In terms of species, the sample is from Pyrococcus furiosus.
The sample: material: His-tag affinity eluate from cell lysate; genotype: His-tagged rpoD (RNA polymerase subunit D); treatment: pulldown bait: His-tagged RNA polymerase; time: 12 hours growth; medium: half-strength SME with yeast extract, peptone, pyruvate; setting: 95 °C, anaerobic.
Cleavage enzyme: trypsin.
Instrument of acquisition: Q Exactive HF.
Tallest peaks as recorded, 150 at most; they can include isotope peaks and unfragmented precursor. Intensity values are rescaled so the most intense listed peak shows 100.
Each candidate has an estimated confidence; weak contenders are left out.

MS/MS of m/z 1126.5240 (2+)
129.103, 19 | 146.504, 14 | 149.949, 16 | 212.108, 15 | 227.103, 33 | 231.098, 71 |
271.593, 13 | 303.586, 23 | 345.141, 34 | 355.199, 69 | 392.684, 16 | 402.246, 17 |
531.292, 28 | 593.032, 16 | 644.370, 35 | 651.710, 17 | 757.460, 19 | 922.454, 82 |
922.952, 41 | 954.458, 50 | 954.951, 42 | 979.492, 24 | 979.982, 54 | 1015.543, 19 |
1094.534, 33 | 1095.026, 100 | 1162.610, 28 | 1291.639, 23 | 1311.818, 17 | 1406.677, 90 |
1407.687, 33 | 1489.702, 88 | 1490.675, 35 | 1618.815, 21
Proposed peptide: TENPEKM(ox)DEFEEIIEINR
Match probability: 99%
Formula: C95H150N24O37S; Monoisotopic mass: 2251.0314 Da; Share of listed intensity explained: 52%; Bond coverage: 10 of 17; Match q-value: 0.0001; Order taken from the database: T1-E2, P4-M7, I16-R18
Annotated peaks: 402.246 y3; 531.292 y4; 644.370 y5; 757.460 y6; 1015.543 y8; 1162.610 y9; 1291.639 y10; 1406.677 y11; 954.458 y15++; 231.098 b2; 345.141 b3; 922.454 y15-CH4SO++; 355.199 int(PEK); 922.952 y15-CH4SO++ M+1; 1407.687 y11 M+1